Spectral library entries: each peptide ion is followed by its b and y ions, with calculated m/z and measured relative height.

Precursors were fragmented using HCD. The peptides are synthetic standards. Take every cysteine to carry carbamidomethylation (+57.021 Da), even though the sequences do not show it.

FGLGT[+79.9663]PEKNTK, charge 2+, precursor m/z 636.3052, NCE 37
147.113: 40 "y1"
205.097: 47 "b2"
248.160: 25 "y2"
318.181: 6 "b3"
358.701: 18 "y6 2+"
362.203: 26 "y3"
490.298: 22 "y4"
562.771: 7 "y10 2+"
716.394: 100 "y6"
954.429: 7 "y8"

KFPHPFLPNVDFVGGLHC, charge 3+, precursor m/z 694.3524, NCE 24
179.048: 18 "y1"
215.099: 1 "y3 2+"
276.171: 10 "b2"
316.107: 15 "y2"
321.655: 3 "y6 2+"
377.705: 12 "b6 2+"
395.189: 7 "y7 2+"
429.191: 3 "y3"
434.247: 40 "b7 2+"
452.703: 2 "y8 2+"
482.774: 10 "b8 2+"
486.213: 13 "y4"
502.237: 3 "y9 2+"
510.282: 38 "b4"
539.795: 41 "b9 2+"
543.234: 100 "y5"
589.329: 53 "b10 2+"
607.335: 2 "b5"
607.785: 97 "y11 2+"
642.303: 57 "y6"
646.843: 63 "b11 2+"
664.327: 15 "y12 2+"
720.377: 52 "b12 2+"
754.404: 11 "b6"
769.911: 47 "b13 2+"
786.387: 32 "y14 2+"
789.371: 41 "y7"
798.422: 9 "b14 2+"
826.933: 2 "b15 2+"
854.917: 3 "y15 2+"
867.488: 63 "b7"
883.475: 3 "b16 2+"
903.443: 15 "y16 2+"
904.398: 70 "y8"
952.004: 5 "b17 2+"
976.977: 6 "y17 2+"
1003.467: 12 "y9"
1078.583: 12 "b9"
1117.510: 8 "y10"
1177.652: 3 "b10"
1214.562: 22 "y11"
1292.679: 7 "b11"
1327.646: 2 "y12"
1439.747: 2 "b12"

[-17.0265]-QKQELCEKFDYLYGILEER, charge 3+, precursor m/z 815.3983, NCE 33
175.119: 14 "y1"
240.134: 25 "b2"
304.162: 24 "y2"
330.190: 2 "y5 2+"
368.193: 12 "b3"
433.204: 12 "y3"
440.232: 2 "y7 2+"
497.235: 12 "b4"
546.288: 31 "y4"
587.782: 2 "b9 2+"
610.320: 13 "b5"
645.295: 13 "b10 2+"
659.372: 16 "y5"
716.394: 96 "y6"
726.827: 5 "b11 2+"
770.350: 7 "b6"
773.401: 5 "y12 2+"
783.369: 3 "b12 2+"
837.922: 1 "y13 2+"
879.457: 100 "y7"
899.393: 6 "b7"
917.938: 5 "y14 2+"
974.480: 2 "y15 2+"
992.541: 24 "y8"
1027.488: 4 "b8"
1039.001: 2 "y16 2+"
1155.604: 14 "y9"
1174.556: 2 "b9"
1270.631: 12 "y10"
1289.583: 6 "b10"
1417.700: 10 "y11"
1452.646: 4 "b11"
1565.730: 2 "b12"

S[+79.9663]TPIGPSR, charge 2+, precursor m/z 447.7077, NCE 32
175.119: 9 "y1"
262.151: 1 "y2"
313.685: 71 "y6 2+"
359.204: 14 "y3"
364.208: 2 "y7 2+"
416.225: 100 "y4"
529.309: 99 "y5"
626.362: 44 "y6"

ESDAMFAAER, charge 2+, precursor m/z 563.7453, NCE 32
175.119: 29 "y1"
217.082: 9 "b2"
297.156: 2 "y5 2+"
304.162: 6 "y2"
332.109: 8 "b3"
375.199: 20 "y3"
403.146: 5 "b4"
446.236: 47 "y4"
534.186: 2 "b5"
593.304: 100 "y5"
724.345: 50 "y6"
795.382: 21 "y7"
910.409: 22 "y8"
997.441: 5 "y9"

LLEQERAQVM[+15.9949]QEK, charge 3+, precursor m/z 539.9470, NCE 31
147.113: 4 "y1"
227.175: 11 "b2"
276.155: 2 "y2"
356.218: 1 "b3"
404.214: 1 "y3"
503.261: 3 "y8 2+"
551.249: 3 "y4"
567.782: 6 "y9 2+"
631.812: 19 "y10 2+"
650.318: 2 "y5"
696.333: 100 "y11 2+"
752.875: 45 "y12 2+"

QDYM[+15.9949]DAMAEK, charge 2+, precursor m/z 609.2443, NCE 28
147.113: 42 "y1"
244.093: 31 "b2"
276.155: 35 "y2"
347.193: 63 "y3"
406.170: 15 "y7 2+"
407.156: 9 "b3"
478.233: 42 "y4"
487.702: 47 "y8 2+"
549.270: 53 "y5"
554.192: 3 "b4"
664.297: 100 "y6"
669.218: 2 "b5"
740.256: 3 "b6"
811.332: 48 "y7"
871.296: 3 "b7"
974.396: 42 "y8"
1071.376: 3 "b9"
1089.423: 19 "y9"